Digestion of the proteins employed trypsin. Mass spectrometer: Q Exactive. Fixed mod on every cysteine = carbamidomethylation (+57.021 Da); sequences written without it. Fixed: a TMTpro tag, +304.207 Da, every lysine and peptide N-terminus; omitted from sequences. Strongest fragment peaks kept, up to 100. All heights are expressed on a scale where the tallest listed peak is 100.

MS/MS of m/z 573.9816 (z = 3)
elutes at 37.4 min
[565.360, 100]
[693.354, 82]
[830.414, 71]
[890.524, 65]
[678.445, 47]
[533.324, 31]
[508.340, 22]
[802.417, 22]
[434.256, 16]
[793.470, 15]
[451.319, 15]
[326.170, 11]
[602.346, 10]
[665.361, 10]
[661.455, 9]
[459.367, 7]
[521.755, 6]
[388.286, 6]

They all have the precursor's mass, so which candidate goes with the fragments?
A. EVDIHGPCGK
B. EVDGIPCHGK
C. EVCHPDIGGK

(C)

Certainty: 0.99
Peak assignments:
| m/z | ion |
|---|---|
| 451.319 | y1 +K |
| 508.340 | y2 +G |
| 565.360 | y3 +G |
| 678.445 | y4 +I |
| 793.470 | y5 +D |
| 890.524 | y6 +P |
| 434.256 | b1 +E |
| 533.324 | b2 +V |
| 693.354 | b3 +C |
| 830.414 | b4 +H |
| 521.755 | b6++ +PD |
| 665.361 | a3 |
| 802.417 | a4 |
| 326.170 | internal PDI |